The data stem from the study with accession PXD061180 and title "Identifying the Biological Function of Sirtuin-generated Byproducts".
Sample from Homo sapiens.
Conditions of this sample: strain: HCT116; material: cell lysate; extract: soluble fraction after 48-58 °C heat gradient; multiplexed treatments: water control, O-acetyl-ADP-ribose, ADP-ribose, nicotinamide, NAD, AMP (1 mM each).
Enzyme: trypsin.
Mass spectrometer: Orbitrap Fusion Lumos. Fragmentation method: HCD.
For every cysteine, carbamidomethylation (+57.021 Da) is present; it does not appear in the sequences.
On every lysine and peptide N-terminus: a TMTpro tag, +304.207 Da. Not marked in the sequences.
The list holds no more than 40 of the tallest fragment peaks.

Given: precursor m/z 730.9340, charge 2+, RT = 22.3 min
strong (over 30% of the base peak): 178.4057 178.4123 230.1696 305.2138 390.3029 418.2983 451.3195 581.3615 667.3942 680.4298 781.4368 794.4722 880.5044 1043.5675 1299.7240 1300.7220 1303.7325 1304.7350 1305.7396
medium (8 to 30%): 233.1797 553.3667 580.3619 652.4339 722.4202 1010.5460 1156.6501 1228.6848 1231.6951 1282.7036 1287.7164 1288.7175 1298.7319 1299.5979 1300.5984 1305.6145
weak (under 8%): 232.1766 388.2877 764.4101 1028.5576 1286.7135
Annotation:
  305.2138 intact tag
  390.3029 a(1)
  418.2983 b(1)
  451.3195 y(1)
  553.3667 a(2)
  580.3619 y(2)
  581.3615 b(2)
  652.4339 a(3)
  667.3942 y(3)
  680.4298 b(3)
  722.4202 precursor-NH3^2+
  764.4101 y(4)-NH3
  781.4368 y(4)
  794.4722 b(4)
  880.5044 y(5)
  1010.5460 b(6)
  1043.5675 y(6)
Leading candidate: LYVNSEK
Match confidence: almost certain
Modifications: only the fixed ones
Formula: C54[13C]14H111N11[15N]4O19
Calculated monoisotopic mass: 1459.8532 Da
Precursor mass error: +0.2 ppm
Backbone bonds with an ion: 6 of 6
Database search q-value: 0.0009
Protein: GTPase-activating protein and VPS9 domain-containing protein 1 (GAPVD1, Q14C86)
Protein positions: 18-24
Species: Homo sapiens
Precursor neutral mass: 1459.853 Da